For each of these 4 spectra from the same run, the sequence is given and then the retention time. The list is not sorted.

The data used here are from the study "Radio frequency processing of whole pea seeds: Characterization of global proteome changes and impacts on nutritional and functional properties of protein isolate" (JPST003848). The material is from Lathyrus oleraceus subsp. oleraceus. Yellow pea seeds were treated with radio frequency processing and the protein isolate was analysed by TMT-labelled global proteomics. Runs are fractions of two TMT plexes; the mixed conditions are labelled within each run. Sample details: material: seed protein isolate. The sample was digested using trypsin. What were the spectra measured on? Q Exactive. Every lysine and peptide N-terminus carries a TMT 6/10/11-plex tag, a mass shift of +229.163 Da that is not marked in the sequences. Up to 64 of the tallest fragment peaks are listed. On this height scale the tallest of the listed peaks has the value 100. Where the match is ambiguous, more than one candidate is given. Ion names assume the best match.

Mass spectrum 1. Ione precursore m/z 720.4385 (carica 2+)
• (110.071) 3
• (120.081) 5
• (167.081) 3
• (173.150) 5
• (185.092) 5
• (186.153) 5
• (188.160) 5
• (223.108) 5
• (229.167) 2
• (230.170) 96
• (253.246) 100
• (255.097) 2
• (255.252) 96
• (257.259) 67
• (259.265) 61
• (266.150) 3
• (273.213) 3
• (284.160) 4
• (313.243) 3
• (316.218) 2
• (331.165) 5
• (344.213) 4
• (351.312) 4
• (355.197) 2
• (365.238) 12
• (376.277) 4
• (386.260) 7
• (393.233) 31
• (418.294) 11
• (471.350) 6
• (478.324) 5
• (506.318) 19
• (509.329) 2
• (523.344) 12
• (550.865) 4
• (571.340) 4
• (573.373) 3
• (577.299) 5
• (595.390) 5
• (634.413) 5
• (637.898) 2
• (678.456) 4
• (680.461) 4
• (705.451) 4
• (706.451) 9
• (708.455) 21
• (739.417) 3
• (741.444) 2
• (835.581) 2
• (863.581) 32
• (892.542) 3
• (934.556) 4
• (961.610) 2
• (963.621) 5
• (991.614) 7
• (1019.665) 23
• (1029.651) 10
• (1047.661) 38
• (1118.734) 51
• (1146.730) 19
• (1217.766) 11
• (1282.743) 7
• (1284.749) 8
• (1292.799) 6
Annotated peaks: 223.11 -> y2, 577.30 -> y6, 934.56 -> y7, 393.23 -> b1, 506.32 -> b2, 863.58 -> b3, 1047.66 -> b5, 1146.73 -> b6, 1217.77 -> b7, 637.90 -> b8++, 1029.65 -> b5-H2O, 365.24 -> a1, 478.32 -> a2, 835.58 -> a3, 1019.67 -> a5, 1118.73 -> a6, 266.15 -> PSV-H2O internal, 284.16 -> PSV internal, 355.20 -> PSVA internal, 120.08 -> immonium F, 230.17 -> tag ion
Proposed sequence: YLKPSVAGF
Certainty: firm
RT (min): 60.0

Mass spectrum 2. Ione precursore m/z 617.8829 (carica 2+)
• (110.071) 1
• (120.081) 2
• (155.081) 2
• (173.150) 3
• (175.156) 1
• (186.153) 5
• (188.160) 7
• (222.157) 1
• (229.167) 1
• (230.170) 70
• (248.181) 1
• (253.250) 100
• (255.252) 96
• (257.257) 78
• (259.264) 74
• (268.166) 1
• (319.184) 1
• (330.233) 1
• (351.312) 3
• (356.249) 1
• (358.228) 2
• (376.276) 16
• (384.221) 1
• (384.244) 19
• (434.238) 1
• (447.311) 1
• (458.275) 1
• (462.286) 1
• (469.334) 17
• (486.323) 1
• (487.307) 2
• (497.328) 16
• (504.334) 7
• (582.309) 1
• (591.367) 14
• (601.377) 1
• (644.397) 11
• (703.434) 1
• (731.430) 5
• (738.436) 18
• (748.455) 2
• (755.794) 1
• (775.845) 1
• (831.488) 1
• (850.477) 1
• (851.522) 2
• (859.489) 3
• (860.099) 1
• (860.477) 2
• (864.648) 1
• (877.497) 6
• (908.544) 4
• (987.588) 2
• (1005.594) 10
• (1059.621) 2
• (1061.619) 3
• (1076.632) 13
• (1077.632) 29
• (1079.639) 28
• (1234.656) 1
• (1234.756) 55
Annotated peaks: 376.28 -> y1, 504.33 -> y2, 591.37 -> y3, 738.44 -> y4, 851.52 -> y5, 908.54 -> y6, 384.24 -> b2, 497.33 -> b3, 644.40 -> b4, 731.43 -> b5, 859.49 -> b6, 486.32 -> y2-H2O, 487.31 -> y2-NH3, 356.25 -> a2, 469.33 -> a3, 703.43 -> a5, 831.49 -> a6, 1234.76 -> precursor, 120.08 -> immonium F, 230.17 -> tag ion
Proposed sequence: PGIFSQK
Certainty: firm
RT (min): 46.9

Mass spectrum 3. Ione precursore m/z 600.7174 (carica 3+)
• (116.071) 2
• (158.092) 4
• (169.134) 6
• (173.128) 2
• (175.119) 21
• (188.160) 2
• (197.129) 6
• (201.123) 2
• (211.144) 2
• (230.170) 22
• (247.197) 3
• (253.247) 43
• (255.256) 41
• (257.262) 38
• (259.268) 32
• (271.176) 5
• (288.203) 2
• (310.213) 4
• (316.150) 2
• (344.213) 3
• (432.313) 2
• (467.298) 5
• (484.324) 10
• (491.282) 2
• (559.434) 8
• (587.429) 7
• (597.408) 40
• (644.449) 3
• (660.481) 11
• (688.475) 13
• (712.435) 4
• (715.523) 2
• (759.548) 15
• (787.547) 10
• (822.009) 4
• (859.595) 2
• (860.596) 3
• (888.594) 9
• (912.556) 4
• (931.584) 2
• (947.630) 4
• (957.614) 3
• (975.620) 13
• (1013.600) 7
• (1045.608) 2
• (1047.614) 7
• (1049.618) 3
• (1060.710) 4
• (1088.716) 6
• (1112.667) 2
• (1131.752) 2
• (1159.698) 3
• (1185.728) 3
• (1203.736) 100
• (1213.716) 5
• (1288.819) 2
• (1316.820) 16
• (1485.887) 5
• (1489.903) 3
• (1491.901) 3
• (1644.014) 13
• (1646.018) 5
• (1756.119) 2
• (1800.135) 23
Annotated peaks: 175.12 -> y1, 288.20 -> y2, 484.32 -> y4, 597.41 -> y5, 712.44 -> y6, 912.56 -> y8, 1013.60 -> y9, 1112.67 -> y10, 1213.72 -> y11, 587.43 -> b1, 688.48 -> b2, 787.55 -> b3, 888.59 -> b4, 975.62 -> b5, 1088.72 -> b6, 1203.74 -> b7, 1316.82 -> b8, 158.09 -> y1-NH3, 271.18 -> y2-NH3, 467.30 -> y4-NH3, 957.61 -> b5-H2O, 1185.73 -> b7-H2O, 559.43 -> a1, 660.48 -> a2, 759.55 -> a3, 860.60 -> a4, 947.63 -> a5, 1060.71 -> a6, 1288.82 -> a8, 1800.14 -> precursor, 169.13 -> PV-CO internal, 173.13 -> TV-CO internal, 197.13 -> PV internal, 201.12 -> TV internal, 211.14 -> LP internal, 310.21 -> LPV internal, 316.15 -> SLD internal, 230.17 -> tag ion
Proposed sequence: KTVTSLDLPVLR
Certainty: firm
RT (min): 58.7

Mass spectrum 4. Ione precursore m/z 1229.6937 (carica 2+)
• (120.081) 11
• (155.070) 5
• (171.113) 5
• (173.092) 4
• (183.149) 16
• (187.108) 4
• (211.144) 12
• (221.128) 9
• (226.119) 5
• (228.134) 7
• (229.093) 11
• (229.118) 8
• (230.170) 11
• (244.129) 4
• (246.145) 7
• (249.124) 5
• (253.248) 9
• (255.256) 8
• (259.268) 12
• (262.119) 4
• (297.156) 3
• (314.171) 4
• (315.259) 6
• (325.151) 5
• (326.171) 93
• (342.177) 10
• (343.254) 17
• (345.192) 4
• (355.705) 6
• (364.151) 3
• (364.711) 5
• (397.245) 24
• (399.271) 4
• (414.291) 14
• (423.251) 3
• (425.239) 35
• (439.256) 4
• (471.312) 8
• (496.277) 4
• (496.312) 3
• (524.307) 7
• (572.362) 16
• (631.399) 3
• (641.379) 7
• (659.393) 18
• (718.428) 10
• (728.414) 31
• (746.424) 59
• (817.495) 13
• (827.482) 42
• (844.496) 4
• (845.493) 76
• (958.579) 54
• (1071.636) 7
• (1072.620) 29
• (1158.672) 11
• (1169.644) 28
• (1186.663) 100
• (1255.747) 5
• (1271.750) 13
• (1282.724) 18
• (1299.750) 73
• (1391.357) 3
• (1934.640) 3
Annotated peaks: 246.15 -> y2, 343.25 -> b1, 414.29 -> b2, 471.31 -> b3, 572.36 -> b4, 659.39 -> b5, 746.42 -> b6, 845.49 -> b7, 958.58 -> b8, 1072.62 -> b9, 1186.66 -> b10, 1299.75 -> b11, 228.13 -> y2-H2O, 229.12 -> y2-NH3, 641.38 -> b5-H2O, 728.41 -> b6-H2O, 827.48 -> b7-H2O, 1169.64 -> b10-NH3, 1282.72 -> b11-NH3, 315.26 -> a1, 631.40 -> a5, 718.43 -> a6, 817.50 -> a7, 1158.67 -> a10, 1271.75 -> a11, 171.11 -> VA internal, 173.09 -> AT internal, 183.15 -> LP-CO internal, 187.11 -> SV internal, 211.14 -> LP internal, 221.13 -> TF-CO internal, 226.12 -> AAT-H2O internal, 229.09 -> NN internal, 244.13 -> AAT internal, 249.12 -> TF internal, 262.12 -> FN internal, 314.17 -> DVV internal, 326.17 -> PLD internal, 342.18 -> INN internal, 425.24 -> PLDV internal, 439.26 -> LPLD internal, 524.31 -> PLDVV internal, 120.08 -> immonium F, 230.17 -> tag ion
Proposed sequence: LAGTSSVINNLPLDVVAATFNL
Certainty: firm
RT (min): 112.3